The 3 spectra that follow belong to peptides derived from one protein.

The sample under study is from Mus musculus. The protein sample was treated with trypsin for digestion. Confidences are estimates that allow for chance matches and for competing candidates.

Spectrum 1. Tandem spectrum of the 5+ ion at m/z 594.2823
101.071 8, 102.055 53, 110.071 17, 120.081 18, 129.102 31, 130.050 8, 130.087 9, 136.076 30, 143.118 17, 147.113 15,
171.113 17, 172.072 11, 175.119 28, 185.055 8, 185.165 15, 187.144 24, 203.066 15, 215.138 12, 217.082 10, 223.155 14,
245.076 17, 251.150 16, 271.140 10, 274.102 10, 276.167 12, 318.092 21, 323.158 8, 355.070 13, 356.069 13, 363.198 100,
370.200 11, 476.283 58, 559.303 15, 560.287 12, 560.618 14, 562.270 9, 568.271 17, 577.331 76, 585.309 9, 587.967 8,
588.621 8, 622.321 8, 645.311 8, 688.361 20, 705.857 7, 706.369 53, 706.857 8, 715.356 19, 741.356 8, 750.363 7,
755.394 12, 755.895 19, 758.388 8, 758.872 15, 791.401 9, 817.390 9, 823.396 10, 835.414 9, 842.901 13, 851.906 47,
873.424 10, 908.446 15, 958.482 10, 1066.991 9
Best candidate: HIHQELDKELGESEGLSDDEETISTR
Confidence: 99%
Ion assignments:
immonium Q: 101.071
immonium E: 102.055
immonium H: 110.071
int(LG-CO): 143.118
int(LG): 171.113
y1: 175.119
int(SD-H2O): 185.055
int(TI-CO): 187.144
int(SD): 203.066
int(TI): 215.138
int(ES): 217.082
a2: 223.155
int(DE): 245.076
b2: 251.150
int(GES): 274.102
y2: 276.167
int(SDD): 318.092
b5²⁺: 323.158
y3: 363.198
b3-H2O: 370.200
y4: 476.283
b15³⁺: 568.271
y5: 577.331
b10²⁺: 622.321
b5: 645.311
y6-H2O: 688.361
y6: 706.369
b12²⁺: 715.356
b13-NH3²⁺: 750.363
b6: 758.388
b13²⁺: 758.872
b14²⁺: 823.396
y7: 835.414
b15-H2O²⁺: 842.901
b15²⁺: 851.906
b7: 873.424
b16²⁺: 908.446
b19²⁺: 1066.991

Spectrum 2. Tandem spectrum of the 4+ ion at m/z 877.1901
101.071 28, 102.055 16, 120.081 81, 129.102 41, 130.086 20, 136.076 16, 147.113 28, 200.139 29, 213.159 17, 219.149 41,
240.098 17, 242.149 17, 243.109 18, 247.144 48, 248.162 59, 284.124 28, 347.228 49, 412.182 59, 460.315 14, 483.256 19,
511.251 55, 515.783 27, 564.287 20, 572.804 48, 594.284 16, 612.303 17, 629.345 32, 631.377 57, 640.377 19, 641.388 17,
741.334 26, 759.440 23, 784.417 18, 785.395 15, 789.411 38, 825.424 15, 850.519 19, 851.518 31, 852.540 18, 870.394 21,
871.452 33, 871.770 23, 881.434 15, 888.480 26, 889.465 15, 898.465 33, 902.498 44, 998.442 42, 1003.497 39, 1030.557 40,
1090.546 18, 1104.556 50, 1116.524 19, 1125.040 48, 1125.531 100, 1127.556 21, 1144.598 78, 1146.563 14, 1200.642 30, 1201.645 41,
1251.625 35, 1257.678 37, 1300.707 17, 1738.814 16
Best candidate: VFLKGDELQNIPGEQVTEEQFTDEQGNIVTK
Confidence: 99%
Ion assignments:
immonium Q: 101.071
immonium E: 102.055
immonium F: 120.081
y1-H2O: 129.102
y1-NH3: 130.086
y1: 147.113
int(IV): 213.159
a2: 219.149
int(LQ): 242.149
int(QN): 243.109
b2: 247.144
y2: 248.162
int(PGE): 284.124
y3: 347.228
int(PGEQ): 412.182
y4: 460.315
int(PGEQV): 511.251
b9²⁺: 515.783
b10-NH3²⁺: 564.287
b10²⁺: 572.804
int(PGEQVT): 612.303
b11²⁺: 629.345
y6: 631.377
y7: 759.440
b7: 789.411
y8-NH3: 871.452
y8: 888.480
b8: 902.498
y9: 1003.497
b9: 1030.557
y10: 1104.556
y20-NH3²⁺: 1116.524
y20²⁺: 1125.040
b10: 1144.598
y11: 1251.625
b11: 1257.678
y15: 1738.814

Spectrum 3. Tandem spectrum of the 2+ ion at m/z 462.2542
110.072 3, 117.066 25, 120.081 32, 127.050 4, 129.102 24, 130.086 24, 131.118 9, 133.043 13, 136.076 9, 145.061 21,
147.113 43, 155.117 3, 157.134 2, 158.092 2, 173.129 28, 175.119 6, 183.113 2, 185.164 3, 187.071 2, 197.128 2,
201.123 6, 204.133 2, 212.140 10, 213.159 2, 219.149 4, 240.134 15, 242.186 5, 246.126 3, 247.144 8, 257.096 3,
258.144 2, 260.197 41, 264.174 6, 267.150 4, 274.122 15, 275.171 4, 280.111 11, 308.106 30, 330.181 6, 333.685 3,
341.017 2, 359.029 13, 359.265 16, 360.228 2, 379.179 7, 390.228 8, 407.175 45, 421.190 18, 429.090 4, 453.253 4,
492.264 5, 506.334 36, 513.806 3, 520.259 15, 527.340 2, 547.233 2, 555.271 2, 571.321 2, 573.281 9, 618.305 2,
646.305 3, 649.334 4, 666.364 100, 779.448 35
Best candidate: GSLC[Carbamidomethyl]FVLK
Confidence: 99%
Ion assignments:
a2: 117.066
immonium F: 120.081
b2-H2O: 127.050
y1-H2O: 129.102
y1-NH3: 130.086
immonium C(cam): 133.043
b2: 145.061
y1: 147.113
int(SL-CO): 173.129
int(SL-H2O): 183.113
int(VL-CO): 185.164
int(SL): 201.123
int(VL): 213.159
int(FV-CO): 219.149
b3-H2O: 240.134
y2-H2O: 242.186
int(LC[Carbamidomethyl]-CO): 246.126
int(FV): 247.144
b3: 258.144
y2: 260.197
int(LC[Carbamidomethyl]): 274.122
int(C[Carbamidomethyl]F-CO): 280.111
int(C[Carbamidomethyl]F): 308.106
y5²⁺: 333.685
y3: 359.265
int(FVL): 360.228
y6²⁺: 390.228
int(C[Carbamidomethyl]FV): 407.175
int(LC[Carbamidomethyl]F): 421.190
precursor-H2O²⁺: 453.253
y4: 506.334
int(LC[Carbamidomethyl]FV): 520.259
b5-H2O: 547.233
b6-H2O: 646.305
y5-NH3: 649.334
y5: 666.364
y6: 779.448

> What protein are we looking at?
Isoform Mu7 of Ankyrin-1 (Ank1, Q02357-7).

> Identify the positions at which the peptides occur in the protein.
GSLCFVLK (31-38), HIHQELDKELGESEGLSDDEETISTR (39-64), VFLKGDELQNIPGEQVTEEQFTDEQGNIVTK (70-100).

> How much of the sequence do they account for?
They cover 42% of the protein, 65 of its 155 residues.